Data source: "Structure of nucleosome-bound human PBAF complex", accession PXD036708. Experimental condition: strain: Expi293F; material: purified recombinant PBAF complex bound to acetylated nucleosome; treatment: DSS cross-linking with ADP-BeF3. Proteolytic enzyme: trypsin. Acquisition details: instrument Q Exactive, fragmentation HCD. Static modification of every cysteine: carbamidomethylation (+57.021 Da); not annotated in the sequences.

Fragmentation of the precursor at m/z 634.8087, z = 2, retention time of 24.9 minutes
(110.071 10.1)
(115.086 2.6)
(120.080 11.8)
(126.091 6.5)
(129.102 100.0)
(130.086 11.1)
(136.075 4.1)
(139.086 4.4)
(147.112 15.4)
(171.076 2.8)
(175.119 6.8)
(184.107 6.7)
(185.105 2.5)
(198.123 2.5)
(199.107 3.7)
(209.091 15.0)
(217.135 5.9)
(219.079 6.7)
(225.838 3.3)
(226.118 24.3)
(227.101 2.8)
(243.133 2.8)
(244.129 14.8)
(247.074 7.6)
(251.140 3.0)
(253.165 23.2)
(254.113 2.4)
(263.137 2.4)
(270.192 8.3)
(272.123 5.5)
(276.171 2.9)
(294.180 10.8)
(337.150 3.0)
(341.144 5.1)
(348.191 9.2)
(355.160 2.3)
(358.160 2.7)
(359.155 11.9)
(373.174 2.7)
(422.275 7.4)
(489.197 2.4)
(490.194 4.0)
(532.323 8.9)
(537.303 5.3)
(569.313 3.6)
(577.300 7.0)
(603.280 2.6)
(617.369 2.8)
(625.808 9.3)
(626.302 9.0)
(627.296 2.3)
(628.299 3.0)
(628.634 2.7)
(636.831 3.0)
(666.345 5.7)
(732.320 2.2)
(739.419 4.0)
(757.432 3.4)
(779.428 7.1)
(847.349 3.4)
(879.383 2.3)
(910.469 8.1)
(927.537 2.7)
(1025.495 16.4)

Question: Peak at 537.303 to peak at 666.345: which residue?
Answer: That is a gap of 129.042, so it matches glutamate (E) (residue mass 129.043).

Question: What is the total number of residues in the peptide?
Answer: Length: 10 residues.

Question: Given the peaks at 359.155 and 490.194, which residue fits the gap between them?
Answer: The residue mass of methionine (M) is 131.040, which matches the gap of 131.039.

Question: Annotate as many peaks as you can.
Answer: {"immonium F": 120.080, "y1-H2O": 129.102, "y1-NH3": 130.086, "y1": 147.112, "b2-H2O": 226.118, "b2-NH3": 227.101, "b2": 244.129, "y2-H2O": 276.171, "y2": 294.180, "b3-H2O": 341.144, "internal LED": 358.160, "b3": 359.155, "y3": 422.275, "internal DMLE": 489.197, "b4": 490.194, "y4": 537.303, "y9++": 577.300, "b5": 603.280, "precursor-H2O++": 625.808, "precursor-NH3++": 626.302, "y5": 666.345, "b6": 732.320, "y6": 779.428, "b7": 847.349, "y7": 910.469, "y8": 1025.495}

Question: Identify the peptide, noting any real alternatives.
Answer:
- DKDMLEDKFK (high, 99%)